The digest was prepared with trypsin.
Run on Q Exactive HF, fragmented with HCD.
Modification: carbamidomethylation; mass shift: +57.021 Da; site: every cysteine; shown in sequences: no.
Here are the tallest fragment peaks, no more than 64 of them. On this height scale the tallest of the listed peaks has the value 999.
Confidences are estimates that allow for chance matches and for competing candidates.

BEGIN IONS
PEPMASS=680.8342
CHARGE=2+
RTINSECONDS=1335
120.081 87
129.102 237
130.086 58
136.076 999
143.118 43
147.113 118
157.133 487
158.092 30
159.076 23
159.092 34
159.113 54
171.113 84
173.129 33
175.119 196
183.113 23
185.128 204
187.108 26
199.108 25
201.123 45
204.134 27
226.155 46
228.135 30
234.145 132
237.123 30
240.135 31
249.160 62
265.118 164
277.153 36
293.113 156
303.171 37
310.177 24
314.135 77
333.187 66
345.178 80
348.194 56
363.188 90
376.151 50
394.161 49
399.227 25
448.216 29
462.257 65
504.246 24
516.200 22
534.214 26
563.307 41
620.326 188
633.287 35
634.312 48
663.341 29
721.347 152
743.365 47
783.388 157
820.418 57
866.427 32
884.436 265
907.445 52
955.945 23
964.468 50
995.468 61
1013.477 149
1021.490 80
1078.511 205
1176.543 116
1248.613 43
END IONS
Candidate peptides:
* ALYETYGTVESK, very high
Formula: C61H93N13O22
Monoisotopic mass: 1359.6558 Da
Intensity explained: 69%
Bond coverage: 10 of 11
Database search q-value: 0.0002
Observed mass: 1359.654 Da
Stretches of unproven order: A1-L2
Fragment ions: 147.113 y1; 234.145 y2; 363.188 y3; 462.257 y4; 563.307 y5; 620.326 y6; 783.388 y7; 884.436 y8; 1013.477 y9; 1176.543 y10; 185.128 b2; 348.194 b3; 129.102 y1-18; 130.086 y1-17; 345.178 y3-18; 866.427 y8-18; 995.468 y9-18; 157.133 a2; 159.076 internal GT; 173.129 internal TV-28; 183.113 internal TV-18; 201.123 internal TV; 237.123 internal TY-28; 249.160 internal LY-28; 265.118 internal TY; 277.153 internal LY; 293.113 internal YE; 376.151 internal YET-18; 394.161 internal YET; 136.076 immonium Y
Likely interfering peptide: IGLGGGSVSSVDTGR (2+, m/z 681.35): 171.113 b2; 175.119 y1; 333.187 y3; 448.216 y4; 634.312 y6; 721.347 y7; 820.418 y8; 907.445 y9; 964.468 y10; 1021.490 y11; 1078.511 y12; 1248.613 y14